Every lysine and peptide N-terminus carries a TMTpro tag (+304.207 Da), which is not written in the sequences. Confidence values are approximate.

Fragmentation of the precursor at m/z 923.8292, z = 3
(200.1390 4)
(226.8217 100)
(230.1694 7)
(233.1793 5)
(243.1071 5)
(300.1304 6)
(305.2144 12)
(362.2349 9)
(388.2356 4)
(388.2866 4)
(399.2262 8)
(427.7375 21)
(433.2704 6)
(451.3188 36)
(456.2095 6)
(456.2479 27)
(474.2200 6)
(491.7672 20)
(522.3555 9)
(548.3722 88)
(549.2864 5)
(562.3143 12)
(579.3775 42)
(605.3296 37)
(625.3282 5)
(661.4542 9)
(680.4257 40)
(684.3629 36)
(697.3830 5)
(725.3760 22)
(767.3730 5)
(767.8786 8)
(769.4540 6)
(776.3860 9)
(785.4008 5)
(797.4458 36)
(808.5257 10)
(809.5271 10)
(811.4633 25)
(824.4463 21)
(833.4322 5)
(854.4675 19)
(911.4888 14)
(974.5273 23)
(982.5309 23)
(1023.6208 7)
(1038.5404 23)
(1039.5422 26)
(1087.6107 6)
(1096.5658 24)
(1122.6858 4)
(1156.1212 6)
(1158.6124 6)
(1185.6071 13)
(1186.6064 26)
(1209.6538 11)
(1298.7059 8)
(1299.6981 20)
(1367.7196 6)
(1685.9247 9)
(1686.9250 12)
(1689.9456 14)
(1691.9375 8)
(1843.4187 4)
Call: GPD[Dehydrated]GALGGANLGTSDLLYMTGAK
Confidence: fairly high, 85%
Other candidates: anything else (very low, 15%)
Precursor error: -0.2 ppm
Labelled peaks: {"451.3188": "y1", "522.3555": "y2", "579.3775": "y3", "680.4257": "y4", "811.4633": "y5", "974.5273": "y6", "1087.6107": "y7", "362.2349": "b1", "684.3629": "b5", "797.4458": "b6", "854.4675": "b7", "911.4888": "b8", "982.5309": "b9", "1096.5658": "b10", "1209.6538": "b11", "1367.7196": "b13", "1298.7059": "y9-NH3", "769.4540": "a6", "243.1071": "internal GAN", "300.1304": "internal GGAN", "305.2144": "tag ion"}

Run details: Proteolysis was carried out with trypsin. Data acquired on Orbitrap Fusion Lumos.